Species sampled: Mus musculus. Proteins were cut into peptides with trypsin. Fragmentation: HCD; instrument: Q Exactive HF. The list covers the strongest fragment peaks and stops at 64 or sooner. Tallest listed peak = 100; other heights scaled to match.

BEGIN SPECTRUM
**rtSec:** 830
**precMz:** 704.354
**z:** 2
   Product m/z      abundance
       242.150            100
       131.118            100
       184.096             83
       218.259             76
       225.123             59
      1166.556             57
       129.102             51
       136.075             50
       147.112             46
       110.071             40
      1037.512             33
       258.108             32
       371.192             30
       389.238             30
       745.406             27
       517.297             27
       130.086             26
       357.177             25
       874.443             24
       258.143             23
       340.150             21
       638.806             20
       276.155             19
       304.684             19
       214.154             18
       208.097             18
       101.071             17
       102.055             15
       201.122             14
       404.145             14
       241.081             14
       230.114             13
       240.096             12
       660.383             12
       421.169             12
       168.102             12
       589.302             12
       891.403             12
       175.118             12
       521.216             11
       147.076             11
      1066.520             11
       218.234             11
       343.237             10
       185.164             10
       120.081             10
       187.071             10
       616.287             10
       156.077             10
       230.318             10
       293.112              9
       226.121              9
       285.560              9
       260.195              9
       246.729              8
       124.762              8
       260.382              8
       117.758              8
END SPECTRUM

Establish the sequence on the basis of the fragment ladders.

With a charge of 2+, the precursor at m/z 704.354 amounts to 1406.693 Da as a neutral molecule.

y ions in order from the C-terminus, measured from water plus a proton (19.018):
y1 147.112: +128.094 = K
y2 276.155: +129.043 = E
y3 389.238: +113.083 = L/I
y4 517.297: +128.059 = Q
y(n) 745.406: +228.109 = possibly D + L/I, or E + V, or M + P
y(n) 874.443: +129.037 = E
y(n) 1037.512: +163.069 = Y
y(n) 1166.556: +129.044 = E
Remainder from the last y ion to MH+: 241.14 = possibly L/I + Q

b ladder, starting at 1.007 for a proton, read from the N-terminus:
b2 242.150: +241.143 = possibly L/I + Q
b3 371.192: +129.042 = E
b(n) 891.403: +520.211 = residues not identified by this step

So far the sequence reads [241.143 Da]EYE[228.109 Da]QLEK, with masses in place of the unread parts. Each L may be isoleucine.

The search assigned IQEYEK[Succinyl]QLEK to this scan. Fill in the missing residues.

241.143 = IQ (calculated 241.143)
228.109 = K[Succinyl] (calculated 228.111)
Calculated mass 1406.693 Da; observed 1406.693 Da.

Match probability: 99%
Labelled peaks: Q immonium at 101.071; E immonium at 102.055; y1-H2O at 129.102; y1-NH3 at 130.086; Y immonium at 136.075; y1 at 147.112; a2 at 214.154; b2-NH3 at 225.123; int QE-CO at 230.114; int QE-H2O at 240.096; b2 at 242.150; int QE at 258.108; y2-H2O at 258.143; y2 at 276.155; int EY at 293.112; int K[Succinyl]Q at 357.177; b3 at 371.192; y3 at 389.238; int QEY at 421.169; y4 at 517.297; y9-H2O²⁺ at 638.806; y5 at 745.406; y6 at 874.443; b6 at 891.403; y7 at 1037.512; y8 at 1166.556